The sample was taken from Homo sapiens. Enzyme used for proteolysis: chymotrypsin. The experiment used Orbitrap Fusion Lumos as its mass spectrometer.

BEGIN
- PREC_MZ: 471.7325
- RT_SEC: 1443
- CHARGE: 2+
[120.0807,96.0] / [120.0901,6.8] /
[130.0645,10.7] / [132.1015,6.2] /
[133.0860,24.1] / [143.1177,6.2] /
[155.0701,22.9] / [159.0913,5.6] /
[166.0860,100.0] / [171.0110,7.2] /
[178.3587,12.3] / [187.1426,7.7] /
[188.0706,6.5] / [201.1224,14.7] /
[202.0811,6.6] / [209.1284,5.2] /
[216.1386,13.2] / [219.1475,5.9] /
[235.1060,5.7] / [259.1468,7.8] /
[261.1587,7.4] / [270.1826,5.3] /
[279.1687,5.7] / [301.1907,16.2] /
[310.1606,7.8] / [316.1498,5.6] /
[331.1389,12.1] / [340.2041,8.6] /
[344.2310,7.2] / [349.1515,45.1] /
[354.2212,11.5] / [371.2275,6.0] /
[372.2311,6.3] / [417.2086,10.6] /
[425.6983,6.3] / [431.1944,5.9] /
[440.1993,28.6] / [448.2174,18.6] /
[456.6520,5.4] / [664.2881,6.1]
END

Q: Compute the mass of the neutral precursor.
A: Using (m/z − 1.00728) × 2, the mass is 941.450 Da.

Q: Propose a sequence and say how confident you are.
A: NSFVTDIF
Probability correct: 99%
Other contenders: -

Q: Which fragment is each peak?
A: 166.09 (y1) | 279.17 (y2) | 202.08 (b2) | 349.15 (b3) | 448.22 (b4) | 664.29 (b6) | 261.16 (y2-H2O) | 331.14 (b3-H2O) | 431.19 (b4-NH3) | 201.12 (int. VT) | 235.11 (int. SF) | 316.15 (int. VTD) | 120.08 (immonium F)

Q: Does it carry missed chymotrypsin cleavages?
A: 1 missed: after F3.